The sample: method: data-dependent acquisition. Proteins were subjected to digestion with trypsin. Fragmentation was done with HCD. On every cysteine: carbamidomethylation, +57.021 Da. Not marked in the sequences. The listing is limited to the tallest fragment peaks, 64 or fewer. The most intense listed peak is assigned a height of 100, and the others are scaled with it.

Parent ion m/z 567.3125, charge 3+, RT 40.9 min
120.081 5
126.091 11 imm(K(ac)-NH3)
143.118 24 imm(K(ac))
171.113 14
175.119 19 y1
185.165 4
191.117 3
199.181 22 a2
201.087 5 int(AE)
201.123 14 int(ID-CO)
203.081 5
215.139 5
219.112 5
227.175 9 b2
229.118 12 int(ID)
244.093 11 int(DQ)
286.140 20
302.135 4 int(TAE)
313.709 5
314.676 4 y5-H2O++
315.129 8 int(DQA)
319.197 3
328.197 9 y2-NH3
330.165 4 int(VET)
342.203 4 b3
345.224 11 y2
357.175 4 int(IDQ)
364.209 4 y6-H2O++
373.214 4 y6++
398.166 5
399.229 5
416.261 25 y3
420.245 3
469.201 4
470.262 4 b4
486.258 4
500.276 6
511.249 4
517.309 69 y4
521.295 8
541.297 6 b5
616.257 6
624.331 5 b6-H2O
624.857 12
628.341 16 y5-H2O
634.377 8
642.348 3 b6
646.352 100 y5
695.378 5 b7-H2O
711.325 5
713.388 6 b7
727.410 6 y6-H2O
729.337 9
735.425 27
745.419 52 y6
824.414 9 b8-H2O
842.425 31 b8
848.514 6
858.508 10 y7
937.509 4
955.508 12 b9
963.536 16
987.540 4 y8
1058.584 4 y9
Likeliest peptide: LIDQATAEIVETAK[Acetyl]R
Assignment confidence: very likely, 90%
Mods: acetylation on K14 | Elemental formula: C73H126N20O26 | Error: +0.3 ppm | Intensity explained: 73% | Cleavages seen: 13 of 14 | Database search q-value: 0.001 | Order not shown by the fragments: none